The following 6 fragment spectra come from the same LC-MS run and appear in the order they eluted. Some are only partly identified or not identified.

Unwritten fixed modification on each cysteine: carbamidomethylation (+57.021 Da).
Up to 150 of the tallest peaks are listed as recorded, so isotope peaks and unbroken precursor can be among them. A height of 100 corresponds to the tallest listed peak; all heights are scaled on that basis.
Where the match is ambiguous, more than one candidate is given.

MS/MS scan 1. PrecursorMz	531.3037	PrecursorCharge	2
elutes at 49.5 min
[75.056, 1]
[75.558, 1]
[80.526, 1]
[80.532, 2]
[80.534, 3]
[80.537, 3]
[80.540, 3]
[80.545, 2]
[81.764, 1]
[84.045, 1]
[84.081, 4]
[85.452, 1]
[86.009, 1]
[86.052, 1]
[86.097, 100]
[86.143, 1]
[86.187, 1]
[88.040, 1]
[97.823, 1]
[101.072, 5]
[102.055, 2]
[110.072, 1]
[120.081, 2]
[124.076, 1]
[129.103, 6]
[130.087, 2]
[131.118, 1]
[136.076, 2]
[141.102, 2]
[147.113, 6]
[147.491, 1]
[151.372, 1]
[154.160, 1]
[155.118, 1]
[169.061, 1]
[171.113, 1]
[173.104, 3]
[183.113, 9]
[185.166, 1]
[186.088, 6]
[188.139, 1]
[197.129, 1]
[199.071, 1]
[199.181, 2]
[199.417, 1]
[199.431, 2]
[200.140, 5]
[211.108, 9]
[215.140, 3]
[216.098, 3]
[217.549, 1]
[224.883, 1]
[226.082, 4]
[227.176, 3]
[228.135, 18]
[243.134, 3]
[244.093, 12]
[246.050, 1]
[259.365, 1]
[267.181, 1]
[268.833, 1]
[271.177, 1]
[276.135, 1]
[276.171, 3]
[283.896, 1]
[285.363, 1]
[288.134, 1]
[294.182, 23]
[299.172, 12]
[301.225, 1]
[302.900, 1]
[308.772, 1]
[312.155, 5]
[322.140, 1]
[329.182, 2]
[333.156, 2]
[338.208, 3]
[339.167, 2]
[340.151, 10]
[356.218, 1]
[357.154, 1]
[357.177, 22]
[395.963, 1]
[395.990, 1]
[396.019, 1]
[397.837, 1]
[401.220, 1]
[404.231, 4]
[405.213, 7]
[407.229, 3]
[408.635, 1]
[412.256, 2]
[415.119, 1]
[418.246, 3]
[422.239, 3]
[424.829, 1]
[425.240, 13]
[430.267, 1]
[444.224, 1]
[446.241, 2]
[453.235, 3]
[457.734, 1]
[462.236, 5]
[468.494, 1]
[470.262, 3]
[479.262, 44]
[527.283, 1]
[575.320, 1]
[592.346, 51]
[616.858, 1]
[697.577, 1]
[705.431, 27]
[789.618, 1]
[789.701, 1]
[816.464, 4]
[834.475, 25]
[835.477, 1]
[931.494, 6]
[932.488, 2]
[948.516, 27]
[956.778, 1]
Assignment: INELLGQFK [0.99]
Annotation: 84.045 -> imm. E-H2O, 84.081 -> imm. K-NH3, 86.097 -> imm. L/I, 101.072 -> imm. Q, 102.055 -> imm. E, 120.081 -> imm. F, 129.103 -> y1-H2O, 130.087 -> y1-NH3, 147.113 -> y1, 171.113 -> int. LG, 186.088 -> int. GQ, 199.181 -> int. LL-CO, 200.140 -> a2, 211.108 -> b2-NH3, 215.140 -> int. EL-CO, 216.098 -> int. NE-CO, 226.082 -> int. NE-H2O, 227.176 -> int. LL, 228.135 -> b2, 243.134 -> int. EL, 244.093 -> int. NE, 276.135 -> int. QF, 276.171 -> y2-H2O, 294.182 -> y2, 299.172 -> int. LGQ, 329.182 -> a3, 333.156 -> int. GQF, 338.208 -> int. ELL-H2O, 339.167 -> b3-H2O, 340.151 -> b3-NH3, 356.218 -> int. ELL, 357.177 -> b3, 404.231 -> y3-H2O, 405.213 -> y3-NH3, 412.256 -> int. LLGQ, 422.239 -> y3, 446.241 -> int. LGQF, 453.235 -> b4-NH3, 462.236 -> y4-NH3, 470.262 -> b4, 479.262 -> y4, 575.320 -> y5-NH3, 592.346 -> y5, 705.431 -> y6, 816.464 -> y7-H2O, 834.475 -> y7, 835.477 -> y7 isotope, 931.494 -> y8-NH3, 948.516 -> y8

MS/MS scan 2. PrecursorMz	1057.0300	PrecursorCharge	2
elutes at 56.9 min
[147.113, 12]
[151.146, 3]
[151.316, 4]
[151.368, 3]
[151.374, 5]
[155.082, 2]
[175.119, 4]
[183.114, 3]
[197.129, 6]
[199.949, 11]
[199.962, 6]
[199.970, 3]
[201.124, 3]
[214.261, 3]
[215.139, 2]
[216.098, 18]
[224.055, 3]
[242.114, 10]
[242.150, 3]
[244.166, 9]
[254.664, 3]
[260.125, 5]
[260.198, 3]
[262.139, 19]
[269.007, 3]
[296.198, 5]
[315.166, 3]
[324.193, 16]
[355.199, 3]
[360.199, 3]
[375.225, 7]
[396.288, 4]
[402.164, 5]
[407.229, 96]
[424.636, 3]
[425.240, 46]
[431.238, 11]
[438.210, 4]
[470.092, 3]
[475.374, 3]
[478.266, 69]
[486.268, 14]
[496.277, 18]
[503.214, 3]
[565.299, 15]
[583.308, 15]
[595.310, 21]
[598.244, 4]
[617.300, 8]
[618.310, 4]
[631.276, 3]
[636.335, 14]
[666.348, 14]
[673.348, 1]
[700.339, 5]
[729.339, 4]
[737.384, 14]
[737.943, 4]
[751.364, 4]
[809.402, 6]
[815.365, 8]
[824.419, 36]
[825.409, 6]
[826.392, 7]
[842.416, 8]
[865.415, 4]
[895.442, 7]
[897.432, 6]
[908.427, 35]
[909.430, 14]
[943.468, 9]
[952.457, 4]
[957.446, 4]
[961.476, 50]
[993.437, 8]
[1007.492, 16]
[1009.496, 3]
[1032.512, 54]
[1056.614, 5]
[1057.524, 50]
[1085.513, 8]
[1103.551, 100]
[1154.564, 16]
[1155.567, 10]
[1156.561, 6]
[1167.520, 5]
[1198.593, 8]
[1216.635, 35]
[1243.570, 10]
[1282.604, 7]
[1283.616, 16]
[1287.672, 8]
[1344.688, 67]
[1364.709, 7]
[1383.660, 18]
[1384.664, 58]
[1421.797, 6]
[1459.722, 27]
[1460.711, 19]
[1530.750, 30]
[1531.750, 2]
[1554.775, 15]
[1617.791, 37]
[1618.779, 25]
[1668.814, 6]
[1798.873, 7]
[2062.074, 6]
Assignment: [Gln->pyro-Glu]-QVITASADGAIAAHSAAGYIDK [0.99]
Annotation: 147.113 -> y1, 183.114 -> a2, 197.129 -> int. IT-H2O, 215.139 -> int. IT, 242.114 -> int. TAS-H2O, 242.150 -> int. GAI, 260.125 -> int. TAS, 262.139 -> y2, 296.198 -> a3, 324.193 -> b3, 375.225 -> y3, 407.229 -> b4-H2O, 425.240 -> b4, 478.266 -> b5-H2O, 496.277 -> b5, 565.299 -> b6-H2O, 583.308 -> b6, 595.310 -> y5, 636.335 -> b7-H2O, 666.348 -> y6, 737.384 -> y7, 751.364 -> b8-H2O, 809.402 -> y17++, 824.419 -> y8, 826.392 -> b9, 895.442 -> y19++, 897.432 -> b10, 943.468 -> y9-H2O, 961.476 -> y9, 1032.512 -> y10, 1103.551 -> y11, 1216.635 -> y12, 1287.672 -> y13, 1344.688 -> y14, 1459.722 -> y15, 1530.750 -> y16, 1531.750 -> y16 isotope, 1617.791 -> y17

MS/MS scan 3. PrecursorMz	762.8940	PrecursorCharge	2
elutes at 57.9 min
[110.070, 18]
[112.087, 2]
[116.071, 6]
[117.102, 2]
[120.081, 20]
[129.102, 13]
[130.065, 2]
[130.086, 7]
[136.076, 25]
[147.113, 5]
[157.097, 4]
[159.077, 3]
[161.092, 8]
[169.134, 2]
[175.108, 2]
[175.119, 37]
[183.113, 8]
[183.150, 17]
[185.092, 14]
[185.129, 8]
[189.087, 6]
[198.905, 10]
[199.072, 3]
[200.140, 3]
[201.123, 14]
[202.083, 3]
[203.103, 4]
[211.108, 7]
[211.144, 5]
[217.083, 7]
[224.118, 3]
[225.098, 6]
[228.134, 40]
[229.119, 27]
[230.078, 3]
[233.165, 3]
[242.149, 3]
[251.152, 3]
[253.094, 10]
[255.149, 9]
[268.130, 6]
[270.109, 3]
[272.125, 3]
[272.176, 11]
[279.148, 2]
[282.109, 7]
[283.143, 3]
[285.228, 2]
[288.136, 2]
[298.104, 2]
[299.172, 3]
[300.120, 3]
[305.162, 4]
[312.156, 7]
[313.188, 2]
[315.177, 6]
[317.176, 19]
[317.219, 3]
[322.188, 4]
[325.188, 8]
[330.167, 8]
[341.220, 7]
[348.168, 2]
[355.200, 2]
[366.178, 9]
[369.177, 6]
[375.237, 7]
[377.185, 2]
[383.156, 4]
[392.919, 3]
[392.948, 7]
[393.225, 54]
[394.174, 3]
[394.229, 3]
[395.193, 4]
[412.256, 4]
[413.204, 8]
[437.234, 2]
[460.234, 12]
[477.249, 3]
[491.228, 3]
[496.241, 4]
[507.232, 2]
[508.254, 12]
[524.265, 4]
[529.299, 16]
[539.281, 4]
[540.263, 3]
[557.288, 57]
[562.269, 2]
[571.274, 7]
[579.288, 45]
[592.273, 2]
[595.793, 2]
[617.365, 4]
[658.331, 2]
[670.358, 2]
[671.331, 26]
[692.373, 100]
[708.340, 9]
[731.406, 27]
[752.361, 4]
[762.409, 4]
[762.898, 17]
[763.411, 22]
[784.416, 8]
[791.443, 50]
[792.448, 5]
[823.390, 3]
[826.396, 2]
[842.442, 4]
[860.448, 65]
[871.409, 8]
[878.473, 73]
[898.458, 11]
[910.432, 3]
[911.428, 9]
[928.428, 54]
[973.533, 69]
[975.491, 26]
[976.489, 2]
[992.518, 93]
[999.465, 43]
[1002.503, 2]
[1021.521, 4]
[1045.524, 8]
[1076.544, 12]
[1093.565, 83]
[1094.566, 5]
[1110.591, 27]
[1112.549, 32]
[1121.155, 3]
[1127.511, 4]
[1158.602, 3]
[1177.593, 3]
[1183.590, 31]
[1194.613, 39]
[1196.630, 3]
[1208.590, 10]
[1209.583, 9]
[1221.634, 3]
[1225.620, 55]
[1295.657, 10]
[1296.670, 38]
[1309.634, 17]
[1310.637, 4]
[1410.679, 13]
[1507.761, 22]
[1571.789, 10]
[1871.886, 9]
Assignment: WLDHLENLESLR [0.99]
Annotation: 110.070 -> imm. H, 112.087 -> imm. R-NH3, 175.119 -> y1, 272.176 -> a2, 366.178 -> int. LDH, 375.237 -> y3, 617.365 -> y5, 731.406 -> y6, 762.898 -> parent++, 842.442 -> y7-H2O, 860.448 -> y7, 973.533 -> y8, 1021.521 -> b8, 1093.565 -> y9-NH3, 1094.566 -> y9-NH3 isotope, 1110.591 -> y9, 1208.590 -> y10-NH3, 1209.583 -> y10-NH3 isotope, 1225.620 -> y10
Likely also present: IDTTTNSVIADAFR (2+), giving 229.119 -> b2, 322.188 -> y2, 330.167 -> b3, 393.225 -> y3, 508.254 -> y4, 579.288 -> y5, 692.373 -> y6, 791.443 -> y7, 878.473 -> y8, 992.518 -> y9, 1194.613 -> y11, 1295.657 -> y12

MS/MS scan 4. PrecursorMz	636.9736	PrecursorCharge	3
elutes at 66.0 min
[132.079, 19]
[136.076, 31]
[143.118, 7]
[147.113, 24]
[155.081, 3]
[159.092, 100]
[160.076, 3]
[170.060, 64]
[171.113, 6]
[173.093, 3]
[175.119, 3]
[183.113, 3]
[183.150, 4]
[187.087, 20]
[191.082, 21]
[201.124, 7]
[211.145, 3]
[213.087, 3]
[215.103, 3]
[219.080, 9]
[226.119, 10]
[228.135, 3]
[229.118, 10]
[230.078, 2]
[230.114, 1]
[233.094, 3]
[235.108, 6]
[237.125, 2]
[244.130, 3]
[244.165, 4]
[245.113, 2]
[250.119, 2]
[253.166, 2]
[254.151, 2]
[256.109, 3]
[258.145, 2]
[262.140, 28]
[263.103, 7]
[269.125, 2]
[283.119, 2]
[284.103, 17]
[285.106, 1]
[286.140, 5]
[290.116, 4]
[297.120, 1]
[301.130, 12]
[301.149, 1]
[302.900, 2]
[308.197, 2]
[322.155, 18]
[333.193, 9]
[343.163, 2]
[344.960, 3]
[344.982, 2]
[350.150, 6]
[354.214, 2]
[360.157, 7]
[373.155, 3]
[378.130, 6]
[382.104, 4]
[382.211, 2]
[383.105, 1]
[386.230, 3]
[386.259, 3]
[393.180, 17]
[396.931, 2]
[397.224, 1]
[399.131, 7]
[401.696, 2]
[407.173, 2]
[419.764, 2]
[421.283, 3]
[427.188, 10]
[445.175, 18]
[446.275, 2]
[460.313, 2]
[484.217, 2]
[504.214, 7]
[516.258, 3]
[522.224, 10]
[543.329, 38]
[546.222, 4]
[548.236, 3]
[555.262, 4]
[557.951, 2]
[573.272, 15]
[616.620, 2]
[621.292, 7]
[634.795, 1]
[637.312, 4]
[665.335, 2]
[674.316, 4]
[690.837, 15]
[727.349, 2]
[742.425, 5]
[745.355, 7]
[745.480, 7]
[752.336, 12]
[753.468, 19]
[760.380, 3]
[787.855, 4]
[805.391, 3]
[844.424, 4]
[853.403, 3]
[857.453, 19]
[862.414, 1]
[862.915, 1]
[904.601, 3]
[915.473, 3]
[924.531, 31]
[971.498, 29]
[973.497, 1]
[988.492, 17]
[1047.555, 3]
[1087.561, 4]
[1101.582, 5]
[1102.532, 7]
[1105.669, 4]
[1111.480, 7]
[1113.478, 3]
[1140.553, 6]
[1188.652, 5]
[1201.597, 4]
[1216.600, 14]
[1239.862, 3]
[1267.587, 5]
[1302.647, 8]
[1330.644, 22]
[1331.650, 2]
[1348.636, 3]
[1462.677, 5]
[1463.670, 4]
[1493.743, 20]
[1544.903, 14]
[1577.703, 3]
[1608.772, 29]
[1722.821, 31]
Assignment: WNDLIRPFDMVEMDK [0.99]
Annotation: 147.113 -> y1, 159.092 -> imm. W, 244.130 -> y2-H2O, 245.113 -> y2-NH3, 262.140 -> y2, 283.119 -> b2-H2O, 284.103 -> b2-NH3, 285.106 -> b2-NH3 isotope, 301.130 -> b2, 343.163 -> int. NDL, 360.157 -> int. PFD, 393.180 -> y3, 399.131 -> b3-NH3, 504.214 -> y4-H2O, 516.258 -> int. RPFD, 522.224 -> y4, 621.292 -> y5, 690.837 -> y11++, 752.336 -> y6, 853.403 -> y14-NH3++, 1111.480 -> y9, 1140.553 -> b9-NH3, 1267.587 -> y10, 1493.743 -> y12, 1608.772 -> y13, 1722.821 -> y14
Likely also present: YWGNPLPIWK (2+), giving 333.193 -> y2, 350.150 -> b2, 407.173 -> b3, 446.275 -> y3, 543.329 -> y4, 753.468 -> y6, 924.531 -> y8

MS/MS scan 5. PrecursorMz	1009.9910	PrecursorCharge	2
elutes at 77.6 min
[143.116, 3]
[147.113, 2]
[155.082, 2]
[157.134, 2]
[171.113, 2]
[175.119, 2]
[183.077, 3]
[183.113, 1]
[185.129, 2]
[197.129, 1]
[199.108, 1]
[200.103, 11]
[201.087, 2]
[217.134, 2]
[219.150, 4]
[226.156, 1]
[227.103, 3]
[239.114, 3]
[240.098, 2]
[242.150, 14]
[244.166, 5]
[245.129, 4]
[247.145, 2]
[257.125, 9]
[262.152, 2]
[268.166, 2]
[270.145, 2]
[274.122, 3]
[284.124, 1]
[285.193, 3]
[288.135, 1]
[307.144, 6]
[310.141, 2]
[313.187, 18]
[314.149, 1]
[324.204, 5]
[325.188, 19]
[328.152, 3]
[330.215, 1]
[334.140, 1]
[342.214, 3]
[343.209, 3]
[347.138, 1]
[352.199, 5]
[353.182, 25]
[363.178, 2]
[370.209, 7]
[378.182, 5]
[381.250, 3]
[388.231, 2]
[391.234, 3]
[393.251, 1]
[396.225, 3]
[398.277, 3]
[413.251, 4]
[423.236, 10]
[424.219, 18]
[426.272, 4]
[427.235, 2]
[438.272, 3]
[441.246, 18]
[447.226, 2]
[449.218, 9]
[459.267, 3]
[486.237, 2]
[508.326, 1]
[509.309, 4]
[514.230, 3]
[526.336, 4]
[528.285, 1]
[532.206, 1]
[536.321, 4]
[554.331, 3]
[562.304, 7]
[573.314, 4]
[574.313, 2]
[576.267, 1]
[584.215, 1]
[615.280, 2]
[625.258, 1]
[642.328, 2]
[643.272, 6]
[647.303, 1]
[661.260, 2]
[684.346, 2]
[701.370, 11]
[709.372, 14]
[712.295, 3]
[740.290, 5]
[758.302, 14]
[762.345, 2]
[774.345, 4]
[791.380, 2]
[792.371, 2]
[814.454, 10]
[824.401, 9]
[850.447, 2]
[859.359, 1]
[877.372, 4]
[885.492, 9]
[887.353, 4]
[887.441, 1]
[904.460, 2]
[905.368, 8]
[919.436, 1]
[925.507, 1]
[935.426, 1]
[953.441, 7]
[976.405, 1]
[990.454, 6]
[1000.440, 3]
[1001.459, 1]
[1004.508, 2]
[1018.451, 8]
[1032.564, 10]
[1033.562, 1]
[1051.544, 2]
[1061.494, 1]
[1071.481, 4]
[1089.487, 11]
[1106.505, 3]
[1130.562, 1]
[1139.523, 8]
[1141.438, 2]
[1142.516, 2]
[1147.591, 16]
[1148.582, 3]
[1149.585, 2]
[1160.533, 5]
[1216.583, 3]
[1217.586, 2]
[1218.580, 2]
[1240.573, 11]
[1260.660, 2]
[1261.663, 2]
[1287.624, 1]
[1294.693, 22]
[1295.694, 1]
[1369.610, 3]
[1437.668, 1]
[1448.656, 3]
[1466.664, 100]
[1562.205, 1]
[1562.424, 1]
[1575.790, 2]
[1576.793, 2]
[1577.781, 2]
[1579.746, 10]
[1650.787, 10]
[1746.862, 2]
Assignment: ICSSGGYPFSLTNMLFPK [0.90]
Annotation: 147.113 -> y1, 226.156 -> y2-H2O, 244.166 -> y2, 274.122 -> b2, 391.234 -> y3, 850.447 -> y7, 953.441 -> y17++, 1032.564 -> y9-H2O, 1033.562 -> y9-H2O isotope, 1294.693 -> y11, 1295.694 -> y11 isotope
Likely also present: QAGIAIPETWEDFLAACK (2+), giving 200.103 -> b2, 257.125 -> b3, 307.144 -> y2, 370.209 -> b4, 378.182 -> y3, 441.246 -> b5, 449.218 -> y4, 554.331 -> b6, 562.304 -> y5, 709.372 -> y6, 824.401 -> y7, 1139.523 -> y9, 1240.573 -> y10, 1369.610 -> y11, 1466.664 -> y12, 1579.746 -> y13, 1650.787 -> y14

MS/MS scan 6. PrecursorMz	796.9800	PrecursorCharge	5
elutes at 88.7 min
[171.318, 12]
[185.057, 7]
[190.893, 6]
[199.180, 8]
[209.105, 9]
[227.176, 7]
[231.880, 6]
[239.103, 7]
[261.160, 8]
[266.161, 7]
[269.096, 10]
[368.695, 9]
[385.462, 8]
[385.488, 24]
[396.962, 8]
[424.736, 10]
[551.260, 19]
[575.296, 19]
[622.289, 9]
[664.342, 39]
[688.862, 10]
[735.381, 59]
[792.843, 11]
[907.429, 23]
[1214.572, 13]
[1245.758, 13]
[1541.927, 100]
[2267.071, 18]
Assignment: AHDVGAIAIVDSAQAIMHAPQNVSELDCDFMVFSGHK [0.60]
Annotation: 209.105 -> b2, 266.161 -> y2-H2O, 424.736 -> b9++, 551.260 -> b6, 575.296 -> y5, 664.342 -> b7, 735.381 -> b8, 792.843 -> y13++

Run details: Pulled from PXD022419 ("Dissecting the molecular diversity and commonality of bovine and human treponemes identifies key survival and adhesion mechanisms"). Recorded for this sample: organism: Treponema phagedenis; material: cell pellet. Digestion of the proteins employed trypsin. The data come from Q Exactive.